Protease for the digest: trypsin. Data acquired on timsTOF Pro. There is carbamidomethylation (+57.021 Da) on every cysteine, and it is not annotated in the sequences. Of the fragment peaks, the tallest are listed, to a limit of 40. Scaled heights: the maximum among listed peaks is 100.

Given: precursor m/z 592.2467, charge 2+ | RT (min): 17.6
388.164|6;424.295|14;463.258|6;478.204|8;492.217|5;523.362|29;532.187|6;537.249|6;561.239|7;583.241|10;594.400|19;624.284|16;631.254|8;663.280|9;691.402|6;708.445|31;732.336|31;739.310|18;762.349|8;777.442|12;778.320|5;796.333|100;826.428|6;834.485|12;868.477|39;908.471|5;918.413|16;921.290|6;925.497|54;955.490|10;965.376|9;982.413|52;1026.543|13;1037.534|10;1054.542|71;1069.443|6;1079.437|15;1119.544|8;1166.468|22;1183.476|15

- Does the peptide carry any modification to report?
  Yes, this peptide has oxidation on M9.

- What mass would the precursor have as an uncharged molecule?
  First m/z − 1.00728, then × 2: 1182.479 Da.

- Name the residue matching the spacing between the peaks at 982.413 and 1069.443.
  The gap comes to 87.030. The residue that fits is serine (S), residue mass 87.032.

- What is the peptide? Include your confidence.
  * NSWGDSWGM[Oxidation]K - 0.99

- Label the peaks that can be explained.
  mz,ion
796.333,y7
982.413,y8
732.336,y7-CH4SO
739.310,y6
918.413,y8-CH4SO
624.284,y5
583.241,parent-H2O^2
965.376,y8-NH3
537.249,y4
1069.443,y9
388.164,b3
778.320,y7-H2O

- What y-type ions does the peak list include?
  y4, y5, y6, y7, y8 and y9.

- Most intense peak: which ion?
  m/z 796.333 is due to y7, that is, the last 7 residues (GDSWGMK), charge 1+.